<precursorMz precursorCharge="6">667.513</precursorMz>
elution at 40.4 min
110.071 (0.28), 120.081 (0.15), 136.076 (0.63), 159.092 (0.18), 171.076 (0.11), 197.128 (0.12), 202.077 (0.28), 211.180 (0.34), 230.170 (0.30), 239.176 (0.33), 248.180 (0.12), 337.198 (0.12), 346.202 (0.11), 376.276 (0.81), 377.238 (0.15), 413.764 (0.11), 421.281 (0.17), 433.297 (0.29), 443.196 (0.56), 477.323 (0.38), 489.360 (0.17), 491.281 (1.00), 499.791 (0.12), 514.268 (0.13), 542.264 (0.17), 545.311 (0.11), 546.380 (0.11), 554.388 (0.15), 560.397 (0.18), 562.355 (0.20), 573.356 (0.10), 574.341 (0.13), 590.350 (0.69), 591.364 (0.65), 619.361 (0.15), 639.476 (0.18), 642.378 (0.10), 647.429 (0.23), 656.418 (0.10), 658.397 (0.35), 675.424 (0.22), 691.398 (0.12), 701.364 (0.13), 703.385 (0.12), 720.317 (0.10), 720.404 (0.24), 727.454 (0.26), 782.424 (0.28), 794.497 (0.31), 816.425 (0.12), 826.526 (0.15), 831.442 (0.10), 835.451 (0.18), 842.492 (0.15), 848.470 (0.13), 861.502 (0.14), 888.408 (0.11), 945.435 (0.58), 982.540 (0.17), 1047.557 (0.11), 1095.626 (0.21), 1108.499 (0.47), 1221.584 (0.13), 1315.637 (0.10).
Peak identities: y1 +K(+229.16) = 376.28, y2 +T = 477.32, y3 +N = 591.36, y4 +E = 720.40, y5 +Q = 848.47, y7^2 +LQ = 545.31, b1 +(+229.16)-F = 377.24, b2 +N = 491.28, b3 +V = 590.35, b4 +T = 691.40, b6 +SG = 835.45, y3-H2O = 573.36, y3-NH3 = 574.34, y5-NH3 = 831.44, a3 = 562.36, PGHHYQ internal = 720.32, imm(H) = 110.07, imm(F) = 120.08, imm(Y) = 136.08, cleaved tag = 230.17
Sequences that fit:
1. (+229.16)-FNVTSGMESLFLHEAIPGHHYQVSLQQENTK(+229.16) - 0.90
Theoretical neutral mass: 3999.0355 Da; Observed mass: 3999.034 Da
Probable second peptide in the scan: (+229.16)-VVVEAVNGAAWDALK(+229.16) (3+, m/z 667.39): y2 = 489.36, y3 = 560.40, b4 = 656.42, y4 = 675.42, b5 = 727.45, b6 = 826.53, y5 = 861.50

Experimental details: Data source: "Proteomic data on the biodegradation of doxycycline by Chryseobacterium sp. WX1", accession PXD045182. The specimen is from Chryseobacterium sp. P567. Recorded for this sample: strain: WX1; material: cells; time: 24 h; medium: doxycycline degradation medium. Cleaved with trypsin. For these measurements the instrument was Orbitrap Exploris 480 and fragmentation was done by HCD.